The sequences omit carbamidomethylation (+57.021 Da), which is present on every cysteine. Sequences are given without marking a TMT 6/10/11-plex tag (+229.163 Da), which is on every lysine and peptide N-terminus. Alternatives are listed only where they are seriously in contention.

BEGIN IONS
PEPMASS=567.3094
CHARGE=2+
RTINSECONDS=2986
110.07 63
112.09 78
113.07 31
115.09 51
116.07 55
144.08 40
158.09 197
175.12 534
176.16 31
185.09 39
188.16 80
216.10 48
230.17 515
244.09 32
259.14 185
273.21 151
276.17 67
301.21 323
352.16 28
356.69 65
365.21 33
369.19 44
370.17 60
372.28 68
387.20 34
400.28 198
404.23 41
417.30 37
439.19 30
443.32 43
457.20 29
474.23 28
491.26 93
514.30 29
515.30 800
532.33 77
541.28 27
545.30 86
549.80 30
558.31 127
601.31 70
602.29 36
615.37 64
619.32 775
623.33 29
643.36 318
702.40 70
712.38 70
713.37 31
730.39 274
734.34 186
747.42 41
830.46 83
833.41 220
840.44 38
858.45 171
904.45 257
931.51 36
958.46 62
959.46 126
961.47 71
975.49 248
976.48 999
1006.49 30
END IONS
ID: AVDQSQTR (99%)
Modifications: only the fixed ones | Elemental formula: C43[13C]4H81N14[15N]O17 | Calculated monoisotopic mass: 1132.6039 Da | Backbone bonds with an ion: 7 of 7 | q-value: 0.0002 | Stretches of unproven order: none
Labelled peaks: y(1) at 175.12 | y(2) at 276.17 | y(3) at 404.23 | y(4) at 491.26 | y(5) at 619.32 | y(6) at 734.34 | y(7) at 833.41 | b(1) at 301.21 | b(2) at 400.28 | b(3) at 515.30 | b(4) at 643.36 | b(5) at 730.39 | b(6) at 858.45 | y(1)-NH3 at 158.09 | y(2)-NH3 at 259.14 | y(3)-NH3 at 387.20 | y(4)-NH3 at 474.23 | y(5)-H2O at 601.31 | y(5)-NH3 at 602.29 | b(5)-H2O at 712.38 | b(5)-NH3 at 713.37 | b(6)-H2O at 840.44 | a(1) at 273.21 | a(2) at 372.28 | a(4) at 615.37 | a(5) at 702.40 | a(6) at 830.46 | prec-H2O++ at 558.31 | internal QS at 216.10 | internal DQ at 244.09 | imm. R-NH3 at 112.09 | intact tag at 230.17

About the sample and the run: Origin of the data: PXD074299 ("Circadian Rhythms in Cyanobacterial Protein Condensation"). In terms of species, the sample is from Synechococcus elongatus PCC 7942 = FACHB-805. The sample: strain: PCC 7942; time: dawn; extract: soluble supernatant fraction. Digestion of the proteins employed trypsin. The peptide ions were fragmented by HCD; the mass spectrometer was Orbitrap Fusion Lumos.